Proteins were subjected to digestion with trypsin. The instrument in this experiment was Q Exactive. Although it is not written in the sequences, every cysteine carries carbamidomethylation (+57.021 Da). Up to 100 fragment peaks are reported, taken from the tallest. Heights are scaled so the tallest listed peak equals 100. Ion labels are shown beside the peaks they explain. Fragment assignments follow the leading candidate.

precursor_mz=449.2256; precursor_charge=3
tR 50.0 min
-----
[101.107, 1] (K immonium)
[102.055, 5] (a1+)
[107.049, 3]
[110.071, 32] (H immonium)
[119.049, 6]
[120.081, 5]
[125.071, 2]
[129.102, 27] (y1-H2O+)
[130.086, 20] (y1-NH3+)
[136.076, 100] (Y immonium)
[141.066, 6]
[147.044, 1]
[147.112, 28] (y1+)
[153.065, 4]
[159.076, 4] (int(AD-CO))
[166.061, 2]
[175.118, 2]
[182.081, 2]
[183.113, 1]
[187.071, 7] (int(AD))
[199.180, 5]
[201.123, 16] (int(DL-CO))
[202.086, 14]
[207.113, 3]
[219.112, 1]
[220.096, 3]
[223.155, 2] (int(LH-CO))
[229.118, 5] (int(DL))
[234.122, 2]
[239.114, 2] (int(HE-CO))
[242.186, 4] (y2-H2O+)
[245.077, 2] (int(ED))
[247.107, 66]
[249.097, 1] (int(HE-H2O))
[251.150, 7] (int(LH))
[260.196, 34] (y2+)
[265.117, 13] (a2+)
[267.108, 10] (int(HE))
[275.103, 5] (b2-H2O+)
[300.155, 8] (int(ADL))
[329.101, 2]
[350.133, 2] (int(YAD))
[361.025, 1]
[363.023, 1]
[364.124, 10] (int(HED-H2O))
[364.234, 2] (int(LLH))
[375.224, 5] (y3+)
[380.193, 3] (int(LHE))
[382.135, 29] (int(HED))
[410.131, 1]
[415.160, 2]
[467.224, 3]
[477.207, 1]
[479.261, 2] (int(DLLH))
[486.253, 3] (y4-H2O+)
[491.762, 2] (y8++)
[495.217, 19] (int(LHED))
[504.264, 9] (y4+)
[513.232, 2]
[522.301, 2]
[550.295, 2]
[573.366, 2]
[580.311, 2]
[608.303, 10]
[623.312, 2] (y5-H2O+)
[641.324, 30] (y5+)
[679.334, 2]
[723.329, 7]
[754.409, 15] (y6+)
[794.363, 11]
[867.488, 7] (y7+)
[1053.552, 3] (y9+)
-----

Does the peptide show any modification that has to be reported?
No modifications to list.

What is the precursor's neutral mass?
The calculation (m/z − 1.00728) × 3 returns 1344.655 Da.

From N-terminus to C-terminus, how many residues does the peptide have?
Peptide length = 11 residues.

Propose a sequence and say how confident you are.
EYADLLHEDLK
Chance of being right: 99%

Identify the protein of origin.
Small ribosomal subunit protein uS3 (rpsC, A0AA87NNQ9, Treponema medium), residues 28 to 38.